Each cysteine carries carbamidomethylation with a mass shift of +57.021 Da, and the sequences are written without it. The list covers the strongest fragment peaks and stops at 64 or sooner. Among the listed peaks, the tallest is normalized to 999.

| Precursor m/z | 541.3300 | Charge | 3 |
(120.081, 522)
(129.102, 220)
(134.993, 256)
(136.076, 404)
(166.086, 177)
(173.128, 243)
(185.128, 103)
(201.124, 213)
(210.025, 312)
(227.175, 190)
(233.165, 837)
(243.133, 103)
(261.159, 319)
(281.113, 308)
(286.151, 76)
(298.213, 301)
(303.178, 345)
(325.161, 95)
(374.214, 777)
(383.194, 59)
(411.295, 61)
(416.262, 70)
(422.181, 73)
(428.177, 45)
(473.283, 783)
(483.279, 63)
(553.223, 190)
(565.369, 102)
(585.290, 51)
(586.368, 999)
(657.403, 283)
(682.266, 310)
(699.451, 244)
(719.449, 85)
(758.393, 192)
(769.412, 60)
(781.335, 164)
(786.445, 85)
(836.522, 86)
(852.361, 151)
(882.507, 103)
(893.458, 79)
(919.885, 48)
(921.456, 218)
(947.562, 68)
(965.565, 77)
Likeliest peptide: ELLKVPGVEALVAGAR
P(correct): 90%
Modified residues: none; Molecular formula: C73H128N20O21; Theoretical neutral mass: 1620.9563 Da; Precursor mass error: +7.3 ppm; Share of listed intensity explained: 38%; Backbone bonds with an ion: 7 of 15; Taxon: Caenorhabditis elegans
Peak annotations:
y(6)	586.368
y(5)	473.283
y(4)	374.214
y(3)	303.178
y(7)	657.403
b(2)	243.133
b(5)-H2O	565.369
b(8)	836.522
y(8)	786.445
b(7)-H2O	719.449
b(9)	965.565
y(3)-NH3	286.151
b(9)-H2O	947.562
y(8)-NH3	769.412
internal-PGVE	383.194

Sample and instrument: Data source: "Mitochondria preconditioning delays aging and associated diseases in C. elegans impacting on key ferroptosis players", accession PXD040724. Species: Caenorhabditis elegans. Conditions of this sample: material: whole worms; extract: tryptic digest of worm lysate. Digested with trypsin. Recorded on Q Exactive.